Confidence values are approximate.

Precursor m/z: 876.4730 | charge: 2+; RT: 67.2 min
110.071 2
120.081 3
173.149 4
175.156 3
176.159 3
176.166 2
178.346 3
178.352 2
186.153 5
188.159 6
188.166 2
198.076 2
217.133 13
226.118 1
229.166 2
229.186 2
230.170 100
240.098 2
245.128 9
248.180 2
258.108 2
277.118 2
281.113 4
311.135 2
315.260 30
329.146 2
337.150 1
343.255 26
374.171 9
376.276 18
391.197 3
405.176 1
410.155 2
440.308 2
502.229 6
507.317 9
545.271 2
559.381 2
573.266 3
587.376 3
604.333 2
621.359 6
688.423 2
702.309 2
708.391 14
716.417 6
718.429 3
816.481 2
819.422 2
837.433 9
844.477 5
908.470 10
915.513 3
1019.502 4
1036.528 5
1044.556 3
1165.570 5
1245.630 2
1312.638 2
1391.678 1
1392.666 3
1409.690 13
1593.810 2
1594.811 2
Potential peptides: {"[+229.1629]-LPFEQAESNMK[+229.1629]": 0.99}
Chemical formula: C72[13C]8H128N16[15N]2O23S; Calculated monoisotopic mass: 1750.9330 Da; Precursor error: -0.9 ppm; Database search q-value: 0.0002; Neutral mass: 1750.931 Da; Order not fixed by the main ion series: none
Explained peaks:
110.071 2 n/a
120.081 3 F immonium
173.149 4 n/a
175.156 3 n/a
176.159 3 n/a
176.166 2 n/a
178.346 3 n/a
178.352 2 n/a
186.153 5 n/a
188.159 6 n/a
188.166 2 n/a
198.076 2 n/a
217.133 13 PF-CO internal
226.118 1 n/a
229.166 2 n/a
229.186 2 n/a
230.170 100 tag ion
240.098 2 EQ-H2O internal
245.128 9 PF internal
248.180 2 n/a
258.108 2 EQ internal
277.118 2 FE internal
281.113 4 n/a
311.135 2 EQA-H2O internal
315.260 30 a1
329.146 2 EQA internal
337.150 1 n/a
343.255 26 b1
374.171 9 PFE internal
376.276 18 y1
391.197 3 n/a
405.176 1 FEQ internal
410.155 2 n/a
440.308 2 b2
502.229 6 PFEQ internal
507.317 9 y2
545.271 2 n/a
559.381 2 a3
573.266 3 PFEQA internal
587.376 3 b3
604.333 2 y3-NH3
621.359 6 y3
688.423 2 a4
702.309 2 PFEQAE internal
708.391 14 y4
716.417 6 b4
718.429 3 n/a
816.481 2 a5
819.422 2 y5-H2O
837.433 9 y5
844.477 5 b5
908.470 10 y6
915.513 3 b6
1019.502 4 y7-NH3
1036.528 5 y7
1044.556 3 b7
1165.570 5 y8
1245.630 2 b9
1312.638 2 y9
1391.678 1 y10-H2O
1392.666 3 y10-NH3
1409.690 13 y10
1593.810 2 n/a
1594.811 2 n/a

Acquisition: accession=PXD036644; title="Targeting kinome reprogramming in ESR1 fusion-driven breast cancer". The study covers Homo sapiens and Mus musculus. Conditions of this sample: material: patient-derived xenograft tumor; clinical group: ER-positive breast cancer; fraction: 05. Digest: trypsin. Spectra from LTQ Orbitrap, fragmentation method HCD.